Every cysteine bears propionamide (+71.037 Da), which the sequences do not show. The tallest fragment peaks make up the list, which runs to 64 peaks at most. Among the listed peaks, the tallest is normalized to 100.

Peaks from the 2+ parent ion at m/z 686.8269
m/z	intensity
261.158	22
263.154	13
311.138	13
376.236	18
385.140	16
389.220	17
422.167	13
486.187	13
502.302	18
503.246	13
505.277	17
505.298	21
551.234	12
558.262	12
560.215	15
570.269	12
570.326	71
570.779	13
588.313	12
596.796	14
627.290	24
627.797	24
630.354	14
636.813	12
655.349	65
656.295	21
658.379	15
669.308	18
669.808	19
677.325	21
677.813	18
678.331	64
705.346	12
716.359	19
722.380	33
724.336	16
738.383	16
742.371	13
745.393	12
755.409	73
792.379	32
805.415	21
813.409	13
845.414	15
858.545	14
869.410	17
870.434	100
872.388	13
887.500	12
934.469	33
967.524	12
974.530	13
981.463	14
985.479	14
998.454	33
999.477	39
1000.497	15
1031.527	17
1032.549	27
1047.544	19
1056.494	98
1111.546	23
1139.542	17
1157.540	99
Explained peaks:
570.326	y4
755.409	y6 +GQ
870.434	y7 +D
999.477	y8 +E
1056.494	y9 +G
1157.540	y10 +T
738.383	y6-NH3
981.463	y8-H2O
1139.542	y10-H2O
570.269	y10-H2O^2+
627.290	y11-H2O^2+
486.187	b5-NH3
677.813	p-H2O^2+
627.797	y11-H2O^2+ 13C
Hits:
1. TNTGEDGQYFLK	firm
Modifications: none
Molecular formula: C60H89N15O22
Theoretical neutral mass: 1371.6307 Da
Error: +6.3 ppm
Matched intensity: 39%
Cleavages seen: 6 of 11
Protein: RNA-binding protein Nova-1 (NOVA1, P51513)
Residues: 42-53
Species: Homo sapiens
Residues whose order the peaks leave open: T1-N2, G7-Q8, Y9-K12

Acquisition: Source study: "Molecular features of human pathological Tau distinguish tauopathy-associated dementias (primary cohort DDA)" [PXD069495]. The sample comes from Homo sapiens. Recorded for this sample: material: cerebral cortex; clinical group: chronic traumatic encephalopathy; extract: sarkosyl-insoluble fraction. The protein sample was treated with trypsin for digestion. Mass spectrometer: timsTOF Pro.